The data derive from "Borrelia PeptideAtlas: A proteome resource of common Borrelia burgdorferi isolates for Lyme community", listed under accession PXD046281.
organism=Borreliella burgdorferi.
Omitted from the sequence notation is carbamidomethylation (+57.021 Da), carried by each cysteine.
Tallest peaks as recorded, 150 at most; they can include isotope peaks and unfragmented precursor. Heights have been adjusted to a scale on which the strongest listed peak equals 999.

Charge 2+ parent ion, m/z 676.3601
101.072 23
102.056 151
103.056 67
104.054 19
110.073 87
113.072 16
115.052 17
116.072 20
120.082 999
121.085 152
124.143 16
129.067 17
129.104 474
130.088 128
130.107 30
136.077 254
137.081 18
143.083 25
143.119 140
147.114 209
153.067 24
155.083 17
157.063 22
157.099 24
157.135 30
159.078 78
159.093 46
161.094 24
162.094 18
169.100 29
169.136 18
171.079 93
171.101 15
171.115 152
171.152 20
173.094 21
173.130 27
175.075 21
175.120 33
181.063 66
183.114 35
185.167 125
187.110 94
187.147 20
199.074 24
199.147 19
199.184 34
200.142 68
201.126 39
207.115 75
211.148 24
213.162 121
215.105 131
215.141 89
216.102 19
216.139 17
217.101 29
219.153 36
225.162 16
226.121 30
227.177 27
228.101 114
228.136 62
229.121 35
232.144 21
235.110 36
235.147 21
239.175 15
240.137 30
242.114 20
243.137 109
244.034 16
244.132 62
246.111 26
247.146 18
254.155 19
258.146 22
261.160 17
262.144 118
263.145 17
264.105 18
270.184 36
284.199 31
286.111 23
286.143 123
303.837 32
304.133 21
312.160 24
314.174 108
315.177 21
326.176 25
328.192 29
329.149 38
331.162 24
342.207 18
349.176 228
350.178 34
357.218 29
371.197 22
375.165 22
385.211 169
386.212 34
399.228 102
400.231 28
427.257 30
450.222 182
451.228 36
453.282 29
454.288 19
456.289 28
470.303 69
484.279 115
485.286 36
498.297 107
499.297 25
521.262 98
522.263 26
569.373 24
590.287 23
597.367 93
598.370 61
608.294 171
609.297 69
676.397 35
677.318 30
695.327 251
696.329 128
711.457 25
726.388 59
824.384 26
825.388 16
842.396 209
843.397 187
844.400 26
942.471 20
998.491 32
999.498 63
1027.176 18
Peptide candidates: unidentified
Neutral mass: 1350.706 Da